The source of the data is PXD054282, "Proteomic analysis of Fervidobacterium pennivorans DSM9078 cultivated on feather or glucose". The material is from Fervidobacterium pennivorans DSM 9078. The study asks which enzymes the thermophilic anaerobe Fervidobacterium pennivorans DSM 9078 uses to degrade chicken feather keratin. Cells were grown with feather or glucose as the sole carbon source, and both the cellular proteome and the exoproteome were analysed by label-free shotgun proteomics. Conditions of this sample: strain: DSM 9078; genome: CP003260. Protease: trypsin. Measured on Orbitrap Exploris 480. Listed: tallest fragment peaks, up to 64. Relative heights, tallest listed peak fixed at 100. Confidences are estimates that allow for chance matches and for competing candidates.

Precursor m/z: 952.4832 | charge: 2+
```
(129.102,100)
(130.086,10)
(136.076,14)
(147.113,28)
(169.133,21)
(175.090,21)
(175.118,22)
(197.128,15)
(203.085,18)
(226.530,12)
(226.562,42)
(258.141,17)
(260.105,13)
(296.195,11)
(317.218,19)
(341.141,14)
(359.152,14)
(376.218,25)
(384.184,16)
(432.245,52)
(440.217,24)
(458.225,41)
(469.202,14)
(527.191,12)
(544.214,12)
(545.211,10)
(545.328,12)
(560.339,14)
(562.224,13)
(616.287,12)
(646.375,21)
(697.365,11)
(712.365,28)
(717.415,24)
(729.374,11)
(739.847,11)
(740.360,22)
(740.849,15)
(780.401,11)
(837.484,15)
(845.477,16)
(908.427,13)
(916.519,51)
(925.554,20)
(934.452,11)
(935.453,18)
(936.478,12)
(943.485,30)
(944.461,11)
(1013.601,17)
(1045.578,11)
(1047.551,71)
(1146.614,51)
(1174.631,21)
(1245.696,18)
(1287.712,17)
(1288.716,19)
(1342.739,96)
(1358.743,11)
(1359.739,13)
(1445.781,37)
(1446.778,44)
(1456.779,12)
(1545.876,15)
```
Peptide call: AMGSTNPVVMAQATIN[Deamidated]GIK [high, 99%]
Chemical formula: C80H138N22O27S2; Error: -1.3 ppm; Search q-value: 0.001; Protein's organism: Fervidobacterium pennivorans; Order not fixed by the main ion series: A1-M2, S4-T5, G17-I18
Interpreted peaks: 129.10: y1-H2O, 1342.74: y13, 1047.55: y10, 432.25: y4, 916.52: y9, 1146.61: y11, 943.49: prec-H2O^2, 147.11: y1, 717.42: y7, 646.38: y6, 175.09: a2, 169.13: int(PV-CO), 317.22: y3, 203.09: b2, 1245.70: y12, 845.48: y8, 197.13: int(PV), 562.22: b6, 260.11: b3, 1456.78: y14, 544.21: b6-H2O, 545.33: y5, 296.20: int(PVV), 130.09: y1-NH3